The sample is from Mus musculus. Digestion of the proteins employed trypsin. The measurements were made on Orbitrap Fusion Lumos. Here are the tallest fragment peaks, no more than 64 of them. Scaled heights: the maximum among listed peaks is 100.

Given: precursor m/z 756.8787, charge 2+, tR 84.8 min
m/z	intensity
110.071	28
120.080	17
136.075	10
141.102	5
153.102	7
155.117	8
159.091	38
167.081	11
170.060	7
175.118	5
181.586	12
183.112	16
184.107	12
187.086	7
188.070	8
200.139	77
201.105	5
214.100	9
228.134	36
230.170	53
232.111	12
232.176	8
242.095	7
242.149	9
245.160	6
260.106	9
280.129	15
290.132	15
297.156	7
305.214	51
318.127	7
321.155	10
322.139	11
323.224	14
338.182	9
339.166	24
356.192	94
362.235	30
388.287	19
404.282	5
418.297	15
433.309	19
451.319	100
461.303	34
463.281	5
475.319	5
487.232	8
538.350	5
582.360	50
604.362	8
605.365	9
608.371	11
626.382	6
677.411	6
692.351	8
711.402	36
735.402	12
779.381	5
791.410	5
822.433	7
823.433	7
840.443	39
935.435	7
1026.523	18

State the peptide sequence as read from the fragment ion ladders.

The precursor at m/z 756.8787 with charge 2+ has a neutral mass of 1511.743 Da.

Starting from water plus a proton (19.018), the y series reads from the C-terminus:
y1 451.319: +432.301 = K(+304.21)
y2 582.360: +131.041 = M
y3 711.402: +129.042 = E
y4 840.443: +129.041 = E
y5 1026.523: +186.080 = W
What is left from the last y ion to MH+: 486.23 = a stretch that the mass alone does not identify

b ions read from the N-terminal end; the starting point is a proton (1.007):
b2 228.134: +227.127 = a gap (could be A + R, or L/I + N, or Q + V, in either order)
b3 356.192: +128.058 = Q
b4 487.232: +131.040 = M

Result: [227.127]QMWEEMK(+304.21), incomplete where a mass is shown.

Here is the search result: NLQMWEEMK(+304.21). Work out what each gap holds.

NL weighs 227.127, for the gap of 227.127.
The peptide's calculated mass is 1511.744 Da.

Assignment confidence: 0.99
Assigned peaks: {"159.091": "immonium W", "200.139": "a2", "228.134": "b2", "232.111": "QM-CO internal", "242.149": "LQ internal", "260.106": "QM internal", "290.132": "MW-CO internal", "305.214": "cleaved tag", "318.127": "MW internal", "338.182": "b3-H2O", "339.166": "b3-NH3", "356.192": "b3", "433.309": "y1-H2O", "451.319": "y1", "487.232": "b4", "582.360": "y2", "711.402": "y3", "822.433": "y4-H2O", "823.433": "y4-H2O iso1", "840.443": "y4", "1026.523": "y5"}